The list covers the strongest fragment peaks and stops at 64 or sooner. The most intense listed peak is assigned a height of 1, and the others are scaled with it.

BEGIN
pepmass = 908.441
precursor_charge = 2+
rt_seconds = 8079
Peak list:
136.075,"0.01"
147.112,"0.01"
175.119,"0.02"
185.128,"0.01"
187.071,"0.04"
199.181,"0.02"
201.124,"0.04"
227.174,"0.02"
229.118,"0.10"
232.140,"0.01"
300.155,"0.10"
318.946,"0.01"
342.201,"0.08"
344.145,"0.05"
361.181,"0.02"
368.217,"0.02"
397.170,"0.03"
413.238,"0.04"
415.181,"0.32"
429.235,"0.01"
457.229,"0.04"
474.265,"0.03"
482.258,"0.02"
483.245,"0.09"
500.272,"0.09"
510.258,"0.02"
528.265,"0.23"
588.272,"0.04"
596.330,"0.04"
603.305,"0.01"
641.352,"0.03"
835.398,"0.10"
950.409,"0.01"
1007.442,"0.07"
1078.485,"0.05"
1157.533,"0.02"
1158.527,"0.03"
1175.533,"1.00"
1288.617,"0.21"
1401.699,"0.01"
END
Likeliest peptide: ADLDILPAGDMTEIGER
ID confidence: 99%
Alternative assignments: -
Modifications: none; Calculated monoisotopic mass: 1814.8720 Da; Share of listed intensity explained: 90%; Cleavages seen: 12 of 16; Source protein: Oligomycin resistance ATP-dependent permease YOR1 (YOR1, P53049); Taxon: Saccharomyces cerevisiae
Annotated peaks:
175.119,y1
361.181,y3
474.265,y4
603.305,y5
835.398,y7
1007.442,y9
1078.485,y10
1175.533,y11
588.272,y11²⁺
1288.617,y12
1401.699,y13
187.071,b2
300.155,b3
415.181,b4
528.265,b5
641.352,b6
1157.533,y11-H2O
397.170,b4-H2O
510.258,b5-H2O
500.272,a5
199.181,internal-IL-CO
201.124,internal-DL-CO
227.174,internal-IL
229.118,internal-DL
342.201,internal-LDI
344.145,internal-DLD
457.229,internal-DLDI

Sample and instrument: Species of origin: Saccharomyces cerevisiae. The sample: material: whole cell lysate, affinity pulldown eluate; medium: YPD; time: mid-exponential phase. For digestion, trypsin was used. Instrument | Q Exactive.